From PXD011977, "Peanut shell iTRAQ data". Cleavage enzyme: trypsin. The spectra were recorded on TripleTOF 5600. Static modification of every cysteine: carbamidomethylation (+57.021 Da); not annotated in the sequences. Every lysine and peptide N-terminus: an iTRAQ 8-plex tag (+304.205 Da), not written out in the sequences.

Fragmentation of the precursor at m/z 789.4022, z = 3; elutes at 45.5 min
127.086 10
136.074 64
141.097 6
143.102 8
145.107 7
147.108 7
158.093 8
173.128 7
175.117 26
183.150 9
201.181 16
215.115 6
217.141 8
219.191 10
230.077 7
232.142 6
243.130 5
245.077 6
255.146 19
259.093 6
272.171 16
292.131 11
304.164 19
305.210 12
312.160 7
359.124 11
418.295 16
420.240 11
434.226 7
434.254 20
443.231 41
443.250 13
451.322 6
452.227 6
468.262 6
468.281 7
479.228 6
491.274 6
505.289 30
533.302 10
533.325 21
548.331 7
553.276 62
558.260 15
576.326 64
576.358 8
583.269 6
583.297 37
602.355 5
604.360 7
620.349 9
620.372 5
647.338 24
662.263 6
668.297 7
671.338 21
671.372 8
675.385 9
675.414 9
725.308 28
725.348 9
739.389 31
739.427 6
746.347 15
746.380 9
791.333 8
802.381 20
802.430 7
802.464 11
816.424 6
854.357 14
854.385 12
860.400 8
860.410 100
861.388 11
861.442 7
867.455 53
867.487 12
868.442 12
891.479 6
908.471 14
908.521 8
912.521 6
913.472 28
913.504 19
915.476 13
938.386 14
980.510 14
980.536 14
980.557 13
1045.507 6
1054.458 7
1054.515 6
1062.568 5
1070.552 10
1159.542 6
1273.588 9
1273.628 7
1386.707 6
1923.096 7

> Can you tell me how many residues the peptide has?
Length: 18 residues.

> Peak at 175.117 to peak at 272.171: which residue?
The gap is 97.054, which matches proline (P), residue mass 97.053.

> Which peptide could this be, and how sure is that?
{"EAAYQIINDELMLDGNPR": "99%"}

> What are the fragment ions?
136.074 Y immonium; 158.093 y1-NH3; 175.117 y1; 255.146 y2-NH3; 272.171 y2; 305.210 whole tag; 434.254 b1; 443.231 y4; 505.289 b2; 548.331 a3; 558.260 y5; 576.326 b3; 671.338 y6; 739.389 b4; 802.381 y7; 867.455 b5; 915.476 y8; 980.536 b6; 1159.542 y10; 1273.588 y11

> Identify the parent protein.
Glutamate decarboxylase (Ahy_A07g032217, A0A444YCC5), residues 40 to 57 (shared; other genes: 1).

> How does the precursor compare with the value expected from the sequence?
The deviation from the calculated m/z of 789.4036 is -1.8 ppm.

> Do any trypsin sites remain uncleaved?
No missed sites.